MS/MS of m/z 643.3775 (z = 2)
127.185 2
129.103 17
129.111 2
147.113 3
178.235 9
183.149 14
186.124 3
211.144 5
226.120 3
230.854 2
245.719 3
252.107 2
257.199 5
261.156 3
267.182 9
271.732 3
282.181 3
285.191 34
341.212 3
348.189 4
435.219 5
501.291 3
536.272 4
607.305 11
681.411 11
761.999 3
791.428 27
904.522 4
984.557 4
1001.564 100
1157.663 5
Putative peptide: KGVPIALATSSNK, 99%
PTMs: none
Molecular formula: C56H100N16O18
Share of listed intensity explained: 85%
Bonds covered: 11 of 12
Organism: Trichoplusia ni
Measured neutral mass: 1284.740 Da
Order not shown by the fragments: A6-L7
Peak identities:
  1001.564 y10
  285.191 b3
  791.428 y8
  129.103 y1-H2O
  183.149 internal-PI-CO
  607.305 y6
  267.182 b3-H2O
  257.199 a3
  435.219 y4
  211.144 internal-PI
  1157.663 y12
  536.272 y5
  904.522 y9
  348.189 y3
  501.291 y10++
  186.124 b2
  147.113 y1
  261.156 y2
  282.181 internal-PIA

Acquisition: Organisms in this study: Spodoptera frugiperda and Trichoplusia ni. The sample: strain: High Five; material: cells; extract: tryptic peptides, high pH reversed-phase prefractionated; method: MaxQuant Andromeda peak list, HCD FTMS. Proteolytic enzyme: trypsin. Fragments with a clear isotope pattern were recalculated as singly charged ions.